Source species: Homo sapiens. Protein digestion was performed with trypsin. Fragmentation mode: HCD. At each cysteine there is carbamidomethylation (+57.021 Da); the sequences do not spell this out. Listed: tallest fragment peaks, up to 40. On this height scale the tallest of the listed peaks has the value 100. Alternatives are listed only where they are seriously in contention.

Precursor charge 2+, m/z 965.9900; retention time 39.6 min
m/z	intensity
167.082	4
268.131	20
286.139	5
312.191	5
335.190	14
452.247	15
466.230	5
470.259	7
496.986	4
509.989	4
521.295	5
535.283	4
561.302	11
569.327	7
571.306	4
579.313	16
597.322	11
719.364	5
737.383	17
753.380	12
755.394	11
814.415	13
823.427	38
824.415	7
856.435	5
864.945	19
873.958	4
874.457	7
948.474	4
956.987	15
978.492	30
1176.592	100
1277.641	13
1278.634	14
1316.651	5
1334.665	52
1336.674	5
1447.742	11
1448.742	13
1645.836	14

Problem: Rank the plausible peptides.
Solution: PSTPTLGTPTPQTMSVSTK
Confidence in the match: 99%
Could also be: -

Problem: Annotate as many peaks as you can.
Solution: 335.190 [y3 +STK], 521.295 [y5 +SV], 753.380 [y7 +TM], 978.492 [y9 +PQ], 1176.592 [y11 +PT], 1277.641 [y12 +T], 1334.665 [y13 +G], 1447.742 [y14 +L], 1645.836 [y16 +PT], 823.427 [y16^2], 873.958 [y17^2 +T], 286.139 [b3 +PST], 597.322 [b6 +PTL], 755.394 [b8 +GT], 1316.651 [y13-18], 814.415 [y16-18^2], 864.945 [y17-18^2], 167.082 [b2-18], 268.131 [b3-18], 466.230 [b5-18], 579.313 [b6-18], 737.383 [b8-18], 569.327 [a6], 956.987 [prec-18^2], 312.191 [PTL internal], 470.259 [PTLGT internal], 874.457 [y17^2+i], 1278.634 [y12+i], 1448.742 [y14+i]

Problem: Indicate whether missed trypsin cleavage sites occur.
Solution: No.

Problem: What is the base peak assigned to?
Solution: That peak, m/z 1176.592, is y11: the last 11 residues (PTPQTMSVSTK), charge 1+.

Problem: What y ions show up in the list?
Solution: y3, y5, y7, y9, y11, y12, y13, y14, y16 and y17.

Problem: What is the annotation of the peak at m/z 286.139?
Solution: The identity of the m/z 286.139 peak is b3: the first 3 residues (PST), charge 1+.